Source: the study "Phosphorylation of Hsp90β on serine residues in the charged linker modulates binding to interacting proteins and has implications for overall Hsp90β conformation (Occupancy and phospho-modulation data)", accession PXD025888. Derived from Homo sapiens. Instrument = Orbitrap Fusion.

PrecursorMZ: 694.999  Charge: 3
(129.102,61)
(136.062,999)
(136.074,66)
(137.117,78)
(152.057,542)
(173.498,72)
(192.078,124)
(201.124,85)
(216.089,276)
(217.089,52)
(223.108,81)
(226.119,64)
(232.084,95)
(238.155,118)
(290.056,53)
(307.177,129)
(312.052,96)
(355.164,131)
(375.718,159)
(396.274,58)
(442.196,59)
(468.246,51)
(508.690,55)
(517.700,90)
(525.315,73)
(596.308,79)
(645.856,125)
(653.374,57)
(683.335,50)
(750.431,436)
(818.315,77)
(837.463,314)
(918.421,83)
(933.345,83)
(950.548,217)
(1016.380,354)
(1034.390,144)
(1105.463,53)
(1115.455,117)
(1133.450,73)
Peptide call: R(+10.01)AS(+79.97)PNSDDTVLSPQELQK(+8.01), probability 0.95; else R(+10.01)ASPNS(+79.97)DDTVLSPQELQK(+8.01), probability 0.05
Monoisotopic mass: 2081.9749 Da; Cleavages seen: 10 of 17; Species: Homo sapiens; Residues whose order the peaks leave open: R1-A2, S3-D7, L16-K18
Peak labels under the best match: y1-18 137.117 | int. TV 201.124 | int. PQ 226.119 | b2 238.155 | b3-98 307.177 | int. PQE 355.164 | y6(2+) 375.718 | y3 396.274 | int. SPQE 442.196 | int. PQEL 468.246 | b9-18(2+) 508.690 | b9(2+) 517.700 | y4 525.315 | int. PQELQ 596.308 | y5 653.374 | y6 750.431 | b7 818.315 | y7 837.463 | b8 933.345 | y8 950.548 | b9-18 1016.380 | b9 1034.390 | a10 1105.463 | b10-18 1115.455 | b10 1133.450